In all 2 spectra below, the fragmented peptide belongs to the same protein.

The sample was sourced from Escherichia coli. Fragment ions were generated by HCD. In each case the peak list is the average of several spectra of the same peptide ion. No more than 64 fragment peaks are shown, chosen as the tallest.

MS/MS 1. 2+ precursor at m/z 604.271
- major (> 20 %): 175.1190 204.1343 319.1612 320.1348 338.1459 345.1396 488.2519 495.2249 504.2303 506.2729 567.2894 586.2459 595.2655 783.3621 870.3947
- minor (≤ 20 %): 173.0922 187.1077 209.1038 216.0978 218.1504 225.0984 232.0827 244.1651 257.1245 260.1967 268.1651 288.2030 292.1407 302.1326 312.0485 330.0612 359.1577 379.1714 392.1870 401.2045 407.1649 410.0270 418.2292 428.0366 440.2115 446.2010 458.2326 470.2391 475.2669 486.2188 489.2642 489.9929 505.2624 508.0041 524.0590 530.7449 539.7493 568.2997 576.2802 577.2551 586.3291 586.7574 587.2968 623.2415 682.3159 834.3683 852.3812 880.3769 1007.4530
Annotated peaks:
  173.0922 a2
  175.1190 y1
  209.1038 int. AH
  225.0984 int. HS
  320.1348 b3-H2O
  338.1459 b3
  392.1870 y6++
  407.1649 b4-H2O
  495.2249 y8-H2O++
  504.2303 y8++
  530.7449 y9-H2O++
  539.7493 y9++
  567.2894 y4
  568.2997 y4 isotope
  595.2655 prec-H2O++
  623.2415 b6-H2O
  682.3159 y5
  783.3621 y6
  852.3812 y7-H2O
  870.3947 y7
  1007.4530 y8
Candidate: EAHSTDYQTR
ID confidence: very high, 99%

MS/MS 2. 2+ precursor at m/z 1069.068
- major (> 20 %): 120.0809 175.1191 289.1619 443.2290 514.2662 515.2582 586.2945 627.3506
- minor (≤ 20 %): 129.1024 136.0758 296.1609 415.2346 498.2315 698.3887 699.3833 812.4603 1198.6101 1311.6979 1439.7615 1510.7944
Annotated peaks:
  120.0809 F immonium
  175.1191 y1
  289.1619 y2
  296.1609 b3
  415.2346 a4
  443.2290 b4
  498.2315 y4-NH3
  514.2662 b5
  515.2582 y4
  586.2945 y5
  627.3506 b6
  698.3887 b7
  699.3833 y6
  812.4603 y7
  1198.6101 y10
  1311.6979 y11
  1439.7615 y12
  1510.7944 y13
Candidate: E(-18.01)AIFALAQIEQELIAPENR
ID confidence: very high, 99%

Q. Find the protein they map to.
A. D-tagatose-1,6-bisphosphate aldolase subunit GatZ (gatZ, P0C8J8).

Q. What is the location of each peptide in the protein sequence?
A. EAHSTDYQTR (255-264), EAIFALAQIEQELIAPENR (290-308).

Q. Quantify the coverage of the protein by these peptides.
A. The peptides cover 29 of the 420 residues, i.e. 7%.